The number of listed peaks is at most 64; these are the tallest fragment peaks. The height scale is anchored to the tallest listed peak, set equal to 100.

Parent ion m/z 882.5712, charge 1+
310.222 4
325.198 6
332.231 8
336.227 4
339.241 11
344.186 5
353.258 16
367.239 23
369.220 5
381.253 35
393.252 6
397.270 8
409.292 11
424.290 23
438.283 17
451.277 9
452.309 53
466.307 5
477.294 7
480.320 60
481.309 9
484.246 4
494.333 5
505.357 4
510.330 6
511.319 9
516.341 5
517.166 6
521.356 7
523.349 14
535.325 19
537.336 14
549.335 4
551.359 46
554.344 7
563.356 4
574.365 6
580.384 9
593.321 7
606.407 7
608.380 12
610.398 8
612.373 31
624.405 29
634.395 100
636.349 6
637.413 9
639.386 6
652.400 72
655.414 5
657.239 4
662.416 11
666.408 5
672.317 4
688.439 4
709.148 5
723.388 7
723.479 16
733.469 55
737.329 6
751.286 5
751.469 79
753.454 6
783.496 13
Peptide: VPLGLATVL (98%)
Modifications: none
Calculated mass: 881.5586 Da
Matched intensity: 55%
Backbone bonds with an ion: 7 of 8
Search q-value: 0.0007
Protein: Charged multivesicular body protein 7 (CHMP7, Q8WUX9)
Position in protein: 87-95
Protein's organism: Homo sapiens
Neutral mass: 881.564 Da
Peaks accounted for: 634.395 = b7-H2O; 751.469 = b8; 652.400 = b7; 480.320 = b5; 733.469 = b8-H2O; 551.359 = b6; 381.253 = int. PLGL; 624.405 = a7; 367.239 = b4; 723.479 = a8; 783.496 = y8; 339.241 = a4; 332.231 = y3; 516.341 = y5; 310.222 = b3

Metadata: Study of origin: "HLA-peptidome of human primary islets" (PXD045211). Source organism: Homo sapiens. Protease digestion: not performed. MS used: timsTOF SCP.